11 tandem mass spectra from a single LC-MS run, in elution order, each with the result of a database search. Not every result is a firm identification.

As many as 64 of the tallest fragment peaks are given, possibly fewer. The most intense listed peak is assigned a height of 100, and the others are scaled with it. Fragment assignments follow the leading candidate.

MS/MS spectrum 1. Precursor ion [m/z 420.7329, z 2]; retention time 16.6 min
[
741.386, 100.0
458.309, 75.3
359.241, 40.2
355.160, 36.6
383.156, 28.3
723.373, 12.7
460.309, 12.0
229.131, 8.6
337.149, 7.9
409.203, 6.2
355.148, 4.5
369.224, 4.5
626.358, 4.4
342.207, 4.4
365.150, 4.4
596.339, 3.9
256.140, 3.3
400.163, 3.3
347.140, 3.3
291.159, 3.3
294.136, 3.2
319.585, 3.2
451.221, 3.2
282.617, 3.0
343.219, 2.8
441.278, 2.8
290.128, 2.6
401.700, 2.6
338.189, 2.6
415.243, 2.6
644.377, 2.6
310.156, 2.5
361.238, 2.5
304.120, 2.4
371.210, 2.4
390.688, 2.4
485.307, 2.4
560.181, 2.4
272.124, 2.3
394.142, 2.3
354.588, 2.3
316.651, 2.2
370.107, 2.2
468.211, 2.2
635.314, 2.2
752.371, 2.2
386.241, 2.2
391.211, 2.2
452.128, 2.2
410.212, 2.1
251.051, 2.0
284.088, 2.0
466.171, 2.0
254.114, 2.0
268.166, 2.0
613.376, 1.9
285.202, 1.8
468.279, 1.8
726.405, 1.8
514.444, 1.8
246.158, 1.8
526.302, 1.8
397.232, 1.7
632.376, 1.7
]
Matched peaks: y2+ 246.158, y3+ 359.241, y4+ 458.309, y6+ 626.358, y7+ 741.386, b3+ 272.124, b4+ 383.156, y2-NH3+ 229.131, y4-NH3+ 441.278, y7-H2O+ 723.373, b3-H2O+ 254.114, b4-H2O+ 365.150, a4+ 355.160, int(DGE(-18.01)) 284.088
Best hit: VDGE(-18.01)VIAR
Assignment confidence: low
Also possible: VD(-18.01)GEVIAR, low
From protein: Aspartate--tRNA(Asp/Asn) ligase (aspS, Q9A734)

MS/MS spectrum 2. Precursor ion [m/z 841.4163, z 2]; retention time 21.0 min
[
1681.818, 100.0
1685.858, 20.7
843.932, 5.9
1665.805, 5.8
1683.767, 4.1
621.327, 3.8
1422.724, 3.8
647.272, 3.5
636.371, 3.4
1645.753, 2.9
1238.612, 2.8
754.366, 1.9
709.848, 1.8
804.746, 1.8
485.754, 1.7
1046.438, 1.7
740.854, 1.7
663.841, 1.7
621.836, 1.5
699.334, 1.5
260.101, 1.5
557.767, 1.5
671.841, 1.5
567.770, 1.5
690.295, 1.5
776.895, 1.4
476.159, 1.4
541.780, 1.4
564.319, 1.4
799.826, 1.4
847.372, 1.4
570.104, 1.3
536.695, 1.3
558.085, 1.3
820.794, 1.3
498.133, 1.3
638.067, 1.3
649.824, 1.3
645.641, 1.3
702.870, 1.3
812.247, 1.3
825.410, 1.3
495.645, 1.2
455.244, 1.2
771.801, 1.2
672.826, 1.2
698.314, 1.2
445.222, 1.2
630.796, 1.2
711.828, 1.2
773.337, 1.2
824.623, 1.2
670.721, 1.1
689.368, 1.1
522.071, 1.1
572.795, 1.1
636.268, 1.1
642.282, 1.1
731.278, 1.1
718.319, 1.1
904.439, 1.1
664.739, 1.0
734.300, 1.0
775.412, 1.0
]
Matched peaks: y6+ 636.371, y13+ 1422.724, b3+ 445.222, b5+ 647.272, b6+ 718.319, precursor+ 1681.818
Best hit: MQK(+57.02)SDAAQEVGGIYK
Assignment confidence: low

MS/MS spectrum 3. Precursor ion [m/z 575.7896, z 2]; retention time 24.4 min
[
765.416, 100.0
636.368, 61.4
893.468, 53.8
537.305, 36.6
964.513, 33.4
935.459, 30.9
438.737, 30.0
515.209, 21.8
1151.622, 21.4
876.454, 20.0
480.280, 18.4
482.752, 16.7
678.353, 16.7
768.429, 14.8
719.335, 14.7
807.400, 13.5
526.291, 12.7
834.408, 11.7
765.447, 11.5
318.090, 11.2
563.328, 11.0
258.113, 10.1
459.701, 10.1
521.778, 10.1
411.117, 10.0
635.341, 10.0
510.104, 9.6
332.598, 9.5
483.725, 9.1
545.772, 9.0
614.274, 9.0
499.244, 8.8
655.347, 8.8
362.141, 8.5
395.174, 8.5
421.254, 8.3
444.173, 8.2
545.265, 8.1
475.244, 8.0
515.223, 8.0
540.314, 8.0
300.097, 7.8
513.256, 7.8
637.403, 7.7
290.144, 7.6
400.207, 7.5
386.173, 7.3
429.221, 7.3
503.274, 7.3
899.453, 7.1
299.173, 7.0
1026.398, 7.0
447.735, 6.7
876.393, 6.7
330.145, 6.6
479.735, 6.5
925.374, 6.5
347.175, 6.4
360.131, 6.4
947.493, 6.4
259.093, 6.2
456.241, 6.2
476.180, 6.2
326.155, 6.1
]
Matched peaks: y4+ 480.280, y5+ 537.305, y6+ 636.368, y7+ 765.416, y8+ 893.468, y9+ 964.513, y9++ 482.752, b3+ 258.113, b4+ 386.173, b5+ 515.209, b6+ 614.274, y8-NH3+ 876.454, y9-NH3+ 947.493
Best hit: DAAQEVGGIYK
Assignment confidence: high
Precursor mass error: -1.7 ppm
Backbone bonds with an ion: 6 of 10
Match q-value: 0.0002
From protein: SH3 domain protein (CCNA_03169, A0A0H3CAX6)

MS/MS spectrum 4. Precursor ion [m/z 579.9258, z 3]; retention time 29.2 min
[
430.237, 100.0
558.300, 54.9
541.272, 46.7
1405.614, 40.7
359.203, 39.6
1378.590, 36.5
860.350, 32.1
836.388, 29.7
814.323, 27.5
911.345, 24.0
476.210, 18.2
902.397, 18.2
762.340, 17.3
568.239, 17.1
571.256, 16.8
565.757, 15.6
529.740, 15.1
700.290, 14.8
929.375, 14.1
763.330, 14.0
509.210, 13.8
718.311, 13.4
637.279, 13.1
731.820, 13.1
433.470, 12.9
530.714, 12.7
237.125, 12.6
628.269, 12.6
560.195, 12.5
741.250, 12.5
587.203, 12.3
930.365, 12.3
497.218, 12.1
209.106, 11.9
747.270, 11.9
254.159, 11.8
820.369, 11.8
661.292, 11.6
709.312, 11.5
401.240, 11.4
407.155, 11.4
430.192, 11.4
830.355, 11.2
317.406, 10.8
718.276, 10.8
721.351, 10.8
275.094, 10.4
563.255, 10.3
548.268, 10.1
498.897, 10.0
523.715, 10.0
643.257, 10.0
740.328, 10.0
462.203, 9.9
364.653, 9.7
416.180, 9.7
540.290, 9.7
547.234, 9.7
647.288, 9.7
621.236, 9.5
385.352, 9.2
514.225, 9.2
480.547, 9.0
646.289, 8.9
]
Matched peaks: y3+ 359.203, y4+ 430.237, y5+ 558.300, y6+ 721.351, y7+ 860.350, y12++ 661.292, y14++ 762.340, y2-H2O+ 254.159, y5-H2O+ 540.290, y5-NH3+ 541.272, y11-NH3++ 571.256, y13-NH3+ 1405.614
Best hit: DVTTYAAGVDYQASPR with an aluminium ion in place of three protons (+23.958 Da) (unlocalised)
Assignment confidence: low

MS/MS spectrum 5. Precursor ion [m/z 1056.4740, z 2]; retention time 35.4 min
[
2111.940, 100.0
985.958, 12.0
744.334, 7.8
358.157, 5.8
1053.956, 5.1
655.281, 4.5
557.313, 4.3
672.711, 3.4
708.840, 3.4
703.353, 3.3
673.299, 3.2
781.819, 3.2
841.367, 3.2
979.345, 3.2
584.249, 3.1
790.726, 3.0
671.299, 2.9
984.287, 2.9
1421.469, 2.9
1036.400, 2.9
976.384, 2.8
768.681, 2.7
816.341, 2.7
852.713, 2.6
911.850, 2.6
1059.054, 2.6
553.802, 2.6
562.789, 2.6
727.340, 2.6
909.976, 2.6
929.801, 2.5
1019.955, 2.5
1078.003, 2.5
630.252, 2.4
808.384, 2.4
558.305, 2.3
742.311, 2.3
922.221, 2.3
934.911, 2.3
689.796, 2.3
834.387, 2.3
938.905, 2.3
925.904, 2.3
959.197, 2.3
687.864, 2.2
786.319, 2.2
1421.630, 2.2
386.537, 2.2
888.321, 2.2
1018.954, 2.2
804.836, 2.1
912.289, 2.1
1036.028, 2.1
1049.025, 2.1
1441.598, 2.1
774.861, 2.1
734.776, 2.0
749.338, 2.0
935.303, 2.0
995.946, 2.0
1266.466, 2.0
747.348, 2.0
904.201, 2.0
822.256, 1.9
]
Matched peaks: y5+ 557.313, y13+ 1421.630, b15+ 1441.598, y19-NH3++ 925.904, b8-H2O+ 673.299, precursor+ 2111.940
Best hit: MIGSGGTSPFGNN(+0.98)GYNPEGVR
Assignment confidence: low
Also possible: MIGSGGTSPFGN(+0.98)NGYNPEGVR, very low

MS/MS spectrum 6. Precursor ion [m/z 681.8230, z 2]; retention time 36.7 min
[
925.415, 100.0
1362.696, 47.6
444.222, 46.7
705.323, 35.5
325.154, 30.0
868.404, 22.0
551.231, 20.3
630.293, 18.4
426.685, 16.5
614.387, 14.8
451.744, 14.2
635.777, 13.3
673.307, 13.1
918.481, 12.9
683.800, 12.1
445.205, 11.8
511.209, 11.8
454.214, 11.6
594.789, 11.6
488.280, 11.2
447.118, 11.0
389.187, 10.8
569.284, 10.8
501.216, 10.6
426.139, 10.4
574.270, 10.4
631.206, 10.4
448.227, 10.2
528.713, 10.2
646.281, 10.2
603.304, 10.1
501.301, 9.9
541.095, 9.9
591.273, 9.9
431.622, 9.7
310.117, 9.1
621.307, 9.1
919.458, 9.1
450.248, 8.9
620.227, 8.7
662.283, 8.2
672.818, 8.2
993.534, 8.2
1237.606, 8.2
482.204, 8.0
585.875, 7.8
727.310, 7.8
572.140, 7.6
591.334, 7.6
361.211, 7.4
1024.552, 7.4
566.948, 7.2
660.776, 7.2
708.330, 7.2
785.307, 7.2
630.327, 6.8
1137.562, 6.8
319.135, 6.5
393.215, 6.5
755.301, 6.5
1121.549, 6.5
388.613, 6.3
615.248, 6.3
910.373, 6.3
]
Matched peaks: y4+ 444.222, y6+ 705.323, y7+ 868.404, y8+ 925.415, y10+ 1137.562, y10++ 569.284, b4+ 325.154, y5-NH3+ 574.270, y8-H2O++ 454.214, precursor-H2O++ 672.818, precursor-NH3++ 673.307, int(GYNF) 482.204
Best hit: N(-17.03)GAVLGYNFPGDR
Assignment confidence: medium

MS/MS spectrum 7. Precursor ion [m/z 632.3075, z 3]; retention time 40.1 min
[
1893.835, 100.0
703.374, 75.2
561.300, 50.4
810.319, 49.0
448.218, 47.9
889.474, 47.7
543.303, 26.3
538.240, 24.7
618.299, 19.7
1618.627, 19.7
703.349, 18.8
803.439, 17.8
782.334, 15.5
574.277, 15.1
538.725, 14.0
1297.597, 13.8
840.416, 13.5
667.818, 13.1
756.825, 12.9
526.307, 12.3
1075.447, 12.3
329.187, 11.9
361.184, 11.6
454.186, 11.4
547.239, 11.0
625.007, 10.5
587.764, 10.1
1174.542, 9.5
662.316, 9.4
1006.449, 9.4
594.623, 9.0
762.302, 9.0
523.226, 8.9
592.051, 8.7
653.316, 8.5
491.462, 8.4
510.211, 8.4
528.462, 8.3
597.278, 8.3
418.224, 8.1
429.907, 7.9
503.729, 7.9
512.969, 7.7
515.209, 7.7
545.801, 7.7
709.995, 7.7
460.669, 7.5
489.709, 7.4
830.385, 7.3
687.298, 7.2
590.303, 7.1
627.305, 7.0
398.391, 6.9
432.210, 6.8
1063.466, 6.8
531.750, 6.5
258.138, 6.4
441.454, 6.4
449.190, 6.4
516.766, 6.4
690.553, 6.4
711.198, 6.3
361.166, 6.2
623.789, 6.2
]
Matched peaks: y3+ 361.184, y4+ 448.218, y5+ 561.300, y7+ 703.374, y9+ 889.474, y11++ 543.303, b7+ 810.319, b9+ 1006.449, y13-H2O++ 653.316, b10-H2O+ 1075.447, b11-H2O+ 1174.542
Best hit: SENLQDVPVSVAAISGER with an aluminium ion in place of three protons (+23.958 Da) (unlocalised)
Assignment confidence: low

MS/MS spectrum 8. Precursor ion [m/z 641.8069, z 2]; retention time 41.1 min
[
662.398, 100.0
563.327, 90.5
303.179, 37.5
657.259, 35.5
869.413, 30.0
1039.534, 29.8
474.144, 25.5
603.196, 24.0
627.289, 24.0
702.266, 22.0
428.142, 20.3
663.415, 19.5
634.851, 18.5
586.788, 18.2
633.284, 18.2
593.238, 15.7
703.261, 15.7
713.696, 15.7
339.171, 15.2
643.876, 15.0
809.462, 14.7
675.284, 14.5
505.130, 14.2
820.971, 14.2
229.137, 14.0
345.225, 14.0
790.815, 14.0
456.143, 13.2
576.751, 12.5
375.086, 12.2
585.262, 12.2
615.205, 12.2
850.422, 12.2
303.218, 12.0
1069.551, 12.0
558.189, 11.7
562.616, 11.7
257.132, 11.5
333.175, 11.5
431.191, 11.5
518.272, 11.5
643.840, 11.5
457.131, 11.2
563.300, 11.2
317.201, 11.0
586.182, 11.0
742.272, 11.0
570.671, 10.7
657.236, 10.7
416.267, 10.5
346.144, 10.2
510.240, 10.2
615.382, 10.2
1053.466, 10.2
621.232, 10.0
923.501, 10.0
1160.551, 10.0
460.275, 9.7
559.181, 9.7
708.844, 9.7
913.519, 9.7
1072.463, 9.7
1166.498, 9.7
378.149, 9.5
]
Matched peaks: y3+ 303.179, y4+ 416.267, y5+ 563.327, y6+ 662.398, y7+ 809.462, y8+ 923.501, b4+ 474.144, b4-H2O+ 456.143, b5-H2O+ 603.196, b6-H2O+ 702.266, b6-NH3+ 703.261, precursor-NH3++ 633.284
Best hit: EDDNFVFLGAR
Assignment confidence: high
Precursor mass error: +0.2 ppm
Backbone bonds with an ion: 6 of 10
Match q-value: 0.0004
From protein: NAD-specific glutamate dehydrogenase GdhZ (gdhZ, A0A0H3C571)

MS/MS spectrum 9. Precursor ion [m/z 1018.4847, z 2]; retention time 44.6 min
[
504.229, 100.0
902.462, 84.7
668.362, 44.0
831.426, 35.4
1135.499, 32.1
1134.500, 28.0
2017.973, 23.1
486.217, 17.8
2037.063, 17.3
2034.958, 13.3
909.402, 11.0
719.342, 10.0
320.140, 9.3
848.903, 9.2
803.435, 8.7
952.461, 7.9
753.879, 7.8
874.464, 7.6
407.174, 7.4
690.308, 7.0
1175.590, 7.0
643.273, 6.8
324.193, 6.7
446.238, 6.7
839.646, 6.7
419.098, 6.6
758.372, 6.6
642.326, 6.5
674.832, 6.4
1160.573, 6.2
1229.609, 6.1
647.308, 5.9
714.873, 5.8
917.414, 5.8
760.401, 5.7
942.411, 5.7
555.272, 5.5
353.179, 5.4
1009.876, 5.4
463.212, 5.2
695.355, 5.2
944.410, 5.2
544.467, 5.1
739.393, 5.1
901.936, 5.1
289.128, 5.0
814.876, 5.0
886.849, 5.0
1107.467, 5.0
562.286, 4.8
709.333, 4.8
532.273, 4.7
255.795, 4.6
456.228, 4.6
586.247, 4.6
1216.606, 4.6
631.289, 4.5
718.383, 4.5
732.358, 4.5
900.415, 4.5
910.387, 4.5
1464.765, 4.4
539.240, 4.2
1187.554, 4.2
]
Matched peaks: y4+ 407.174, y5+ 504.229, y9+ 909.402, y11+ 1134.500, b6+ 555.272, b7+ 668.362, b8+ 831.426, b9+ 902.462, y5-H2O+ 486.217, y7-H2O+ 690.308, y12-H2O+ 1187.554, a9+ 874.464, y11+ isotope 1135.499
Best hit: APSIGELYAPQSNGFPTATD
Assignment confidence: fairly high
Precursor mass error: +0.7 ppm
Backbone bonds with an ion: 7 of 19
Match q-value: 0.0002
From protein: TonB-dependent receptor (CCNA_02910, A0A0H3CBS1)

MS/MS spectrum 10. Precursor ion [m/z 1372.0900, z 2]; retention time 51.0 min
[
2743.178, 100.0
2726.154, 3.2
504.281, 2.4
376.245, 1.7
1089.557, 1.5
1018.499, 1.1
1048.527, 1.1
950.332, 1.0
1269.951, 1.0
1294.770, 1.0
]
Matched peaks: y4+ 504.281, y9+ 1018.499, y10+ 1089.557, b9-NH3+ 950.332, precursor+ 2743.178
Best hit: SSSEEFEGNPMADMAAAASQEVELSR
Assignment confidence: low

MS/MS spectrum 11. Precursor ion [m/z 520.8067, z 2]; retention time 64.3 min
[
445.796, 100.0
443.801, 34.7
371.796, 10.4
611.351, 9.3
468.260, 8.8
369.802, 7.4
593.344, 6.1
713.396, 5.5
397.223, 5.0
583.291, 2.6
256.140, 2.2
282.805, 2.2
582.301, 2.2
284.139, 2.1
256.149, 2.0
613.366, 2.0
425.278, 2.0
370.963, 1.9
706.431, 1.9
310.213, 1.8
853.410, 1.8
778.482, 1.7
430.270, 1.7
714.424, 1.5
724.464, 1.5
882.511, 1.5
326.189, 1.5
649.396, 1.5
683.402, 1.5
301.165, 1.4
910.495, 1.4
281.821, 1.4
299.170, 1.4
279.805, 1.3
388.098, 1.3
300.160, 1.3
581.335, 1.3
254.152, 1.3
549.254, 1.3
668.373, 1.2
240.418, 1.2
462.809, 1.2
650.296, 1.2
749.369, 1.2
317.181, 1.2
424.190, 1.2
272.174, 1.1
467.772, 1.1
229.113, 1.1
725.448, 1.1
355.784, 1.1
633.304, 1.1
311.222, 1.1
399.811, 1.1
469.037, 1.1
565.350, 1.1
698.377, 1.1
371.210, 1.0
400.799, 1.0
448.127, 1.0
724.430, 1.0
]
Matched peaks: y3+ 317.181, y4+ 430.270, y6+ 713.396, b4+ 425.278, b5+ 611.351, b6+ 724.430, y3-H2O+ 299.170, y3-NH3+ 300.160, y8-NH3+ 910.495, b3-H2O+ 310.213, b5-H2O+ 593.344, b6-H2O+ 706.431
Best hit: ITLPWIANL
Assignment confidence: low

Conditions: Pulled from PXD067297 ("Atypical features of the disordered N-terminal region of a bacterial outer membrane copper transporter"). Species: Caulobacter vibrioides NA1000. Experimental condition: strain: NA1000; medium: PYE. The protease here was trypsin. Instrument | timsTOF Pro.